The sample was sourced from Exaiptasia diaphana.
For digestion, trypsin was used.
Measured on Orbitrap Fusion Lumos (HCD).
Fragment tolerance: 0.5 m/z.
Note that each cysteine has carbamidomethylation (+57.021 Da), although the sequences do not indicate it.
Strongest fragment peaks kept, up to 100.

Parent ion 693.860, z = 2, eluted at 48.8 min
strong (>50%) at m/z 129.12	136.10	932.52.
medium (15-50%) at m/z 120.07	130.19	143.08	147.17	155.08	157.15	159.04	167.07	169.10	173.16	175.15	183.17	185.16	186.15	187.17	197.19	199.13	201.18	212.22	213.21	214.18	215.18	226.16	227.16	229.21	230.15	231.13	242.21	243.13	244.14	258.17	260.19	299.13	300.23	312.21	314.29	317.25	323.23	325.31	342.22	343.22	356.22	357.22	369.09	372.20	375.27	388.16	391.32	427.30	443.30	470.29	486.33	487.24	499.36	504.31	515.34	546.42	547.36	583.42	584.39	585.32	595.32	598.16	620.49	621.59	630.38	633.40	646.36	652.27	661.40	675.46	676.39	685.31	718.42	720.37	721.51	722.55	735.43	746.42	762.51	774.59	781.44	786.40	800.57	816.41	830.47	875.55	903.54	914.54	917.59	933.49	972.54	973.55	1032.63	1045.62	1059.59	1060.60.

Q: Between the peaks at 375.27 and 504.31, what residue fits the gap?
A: Here the gap is 129.04, a match for glutamate (E) with its residue mass of 129.04.

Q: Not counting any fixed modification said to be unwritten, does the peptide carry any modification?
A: No modifications to list.

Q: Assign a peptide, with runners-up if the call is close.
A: VGGQIGELEEDLK
Match probability: 99%

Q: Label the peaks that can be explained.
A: 932.52 [y8], 129.12 [a2], 342.22 [b4], 1045.62 [y9], 933.49 [y8+i], 214.18 [b3], 186.15 [a3], 260.19 [y2], 746.42 [y6], 147.17 [y1], 157.15 [b2], 242.21 [y2-H2O], 427.30 [a5], 375.27 [y3], 504.31 [y4], 633.40 [y5], 486.33 [y4-H2O], 875.55 [y7], 914.54 [y8-H2O]

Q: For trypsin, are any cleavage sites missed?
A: Count: 0.

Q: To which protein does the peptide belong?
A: Uncharacterized protein (A0A913WUE9), residues 44 to 56.

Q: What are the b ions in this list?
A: b2, b3 and b4.